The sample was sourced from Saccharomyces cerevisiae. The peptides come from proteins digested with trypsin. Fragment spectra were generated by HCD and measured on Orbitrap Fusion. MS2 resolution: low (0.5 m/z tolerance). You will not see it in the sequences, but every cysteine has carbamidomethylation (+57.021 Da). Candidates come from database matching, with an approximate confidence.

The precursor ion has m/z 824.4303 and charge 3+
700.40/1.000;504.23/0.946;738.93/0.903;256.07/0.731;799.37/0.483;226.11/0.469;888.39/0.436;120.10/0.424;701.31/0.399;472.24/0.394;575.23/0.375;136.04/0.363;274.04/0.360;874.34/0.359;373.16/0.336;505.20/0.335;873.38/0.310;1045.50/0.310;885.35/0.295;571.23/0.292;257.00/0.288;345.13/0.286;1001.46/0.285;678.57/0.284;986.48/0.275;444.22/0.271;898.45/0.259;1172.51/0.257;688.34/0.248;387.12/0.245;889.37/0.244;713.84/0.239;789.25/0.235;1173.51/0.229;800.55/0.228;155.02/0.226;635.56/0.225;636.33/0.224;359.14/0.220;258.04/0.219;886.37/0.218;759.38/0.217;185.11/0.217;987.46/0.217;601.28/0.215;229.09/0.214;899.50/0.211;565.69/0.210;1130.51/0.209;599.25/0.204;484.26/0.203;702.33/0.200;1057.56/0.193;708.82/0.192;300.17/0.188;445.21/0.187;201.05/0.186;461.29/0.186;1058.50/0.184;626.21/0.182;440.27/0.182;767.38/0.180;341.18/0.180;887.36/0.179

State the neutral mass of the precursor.
2470.269 Da [(m/z − 1.00728) × 3].

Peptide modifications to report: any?
None to report.

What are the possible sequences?
#1 YNFNHIVIEAPGAFVVPVPMEK - very high

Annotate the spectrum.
{"700.40": "y6", "504.23": "y4", "799.37": "y7", "888.39": "b7", "120.10": "Imm-F", "701.31": "y6 M+1", "136.04": "Imm-Y", "505.20": "y4 M+1", "1045.50": "y9", "1001.46": "b8", "678.57": "b12++", "898.45": "y8", "889.37": "b7 M+1", "713.84": "b13++", "789.25": "b6", "800.55": "y7 M+1", "601.28": "b10++", "565.69": "b9++", "1130.51": "b9"}

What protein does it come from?
Chromatin structure-remodeling complex subunit RSC1 (RSC1, P53236), residues 720 to 741.

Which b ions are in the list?
b6, b7, b8, b9, b10, b12 and b13.

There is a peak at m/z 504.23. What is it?
m/z 504.23 represents y4, namely the last 4 residues (PMEK), charge 1+.